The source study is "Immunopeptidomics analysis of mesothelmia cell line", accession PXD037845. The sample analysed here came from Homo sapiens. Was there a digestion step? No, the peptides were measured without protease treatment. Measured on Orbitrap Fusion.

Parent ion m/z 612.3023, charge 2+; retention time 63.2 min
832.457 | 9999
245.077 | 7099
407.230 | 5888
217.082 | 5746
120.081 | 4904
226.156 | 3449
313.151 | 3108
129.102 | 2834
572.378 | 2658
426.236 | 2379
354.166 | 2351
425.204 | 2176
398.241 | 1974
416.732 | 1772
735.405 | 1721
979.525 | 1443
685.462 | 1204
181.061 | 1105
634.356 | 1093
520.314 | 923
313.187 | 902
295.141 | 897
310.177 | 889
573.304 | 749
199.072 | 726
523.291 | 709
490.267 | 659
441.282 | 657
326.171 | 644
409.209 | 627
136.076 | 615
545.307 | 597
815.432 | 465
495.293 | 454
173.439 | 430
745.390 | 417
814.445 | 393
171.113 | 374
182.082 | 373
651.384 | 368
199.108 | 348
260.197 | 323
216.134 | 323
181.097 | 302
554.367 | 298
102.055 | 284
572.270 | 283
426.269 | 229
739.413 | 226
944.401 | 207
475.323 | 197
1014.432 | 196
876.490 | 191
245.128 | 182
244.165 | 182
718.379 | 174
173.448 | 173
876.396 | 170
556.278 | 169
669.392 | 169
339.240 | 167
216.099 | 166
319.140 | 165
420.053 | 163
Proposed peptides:
- DEFPTNLPKY, probability 99%
Explained intensity: 70%
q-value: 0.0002
Source protein: Leucine-rich repeat transmembrane protein FLRT3 (FLRT3, Q9NZU0)
Residues: 96-105
Measured neutral mass: 1222.590 Da
Stretches of unproven order: D1-E2
Fragment annotation: 832.46 (y7) | 245.08 (b2) | 407.23 (y3) | 217.08 (a2) | 120.08 (F immonium) | 226.16 (PK internal) | 313.15 (PTN internal) | 426.24 (PTNL internal) | 416.73 (y7^2) | 735.41 (y6) | 979.53 (y8) | 634.36 (y5) | 520.31 (y4) | 295.14 (PTN-H2O internal) | 310.18 (y2) | 523.29 (PTNLP internal) | 490.27 (y8^2) | 136.08 (Y immonium) | 815.43 (y7-NH3) | 814.45 (y7-H2O) | 171.11 (PT-CO internal) | 182.08 (y1) | 651.38 (PTNLPK internal) | 199.11 (PT internal) | 181.10 (PT-H2O internal) | 102.06 (E immonium) | 245.13 (FP internal) | 718.38 (y6-NH3) | 339.24 (LPK internal) | 216.10 (TN internal)